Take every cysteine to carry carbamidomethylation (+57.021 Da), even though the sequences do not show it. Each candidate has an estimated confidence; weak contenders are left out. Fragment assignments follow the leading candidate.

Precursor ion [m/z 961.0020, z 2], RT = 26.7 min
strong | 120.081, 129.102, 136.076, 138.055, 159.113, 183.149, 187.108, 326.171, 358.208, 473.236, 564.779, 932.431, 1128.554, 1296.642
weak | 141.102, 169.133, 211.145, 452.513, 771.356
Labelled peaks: {"y(4)": 358.208, "y(5)": 473.236, "y(10)": 932.431, "y(12)": 1128.554, "y(12)++": 564.779, "y(14)": 1296.642, "b(2)": 187.108, "y(1)-H2O": 129.102, "a(2)": 159.113, "internal-PI-CO": 183.149, "internal-PI": 211.145, "internal-IDP": 326.171}
Putative IDs:
- SVIDPIPAPVGESSVDGGPK: 0.90
Mods: none
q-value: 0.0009
Protein: non-specific serine/threonine protein kinase (PAK2, F6W0E0)
Location: 197-216
Precursor neutral mass: 1919.989 Da

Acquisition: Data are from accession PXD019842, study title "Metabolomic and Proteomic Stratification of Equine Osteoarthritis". Derived from Equus caballus. Conditions of this sample: material: synovial fluid; extract: ProteoMiner depleted. Protease: trypsin. For these measurements the instrument was Q Exactive.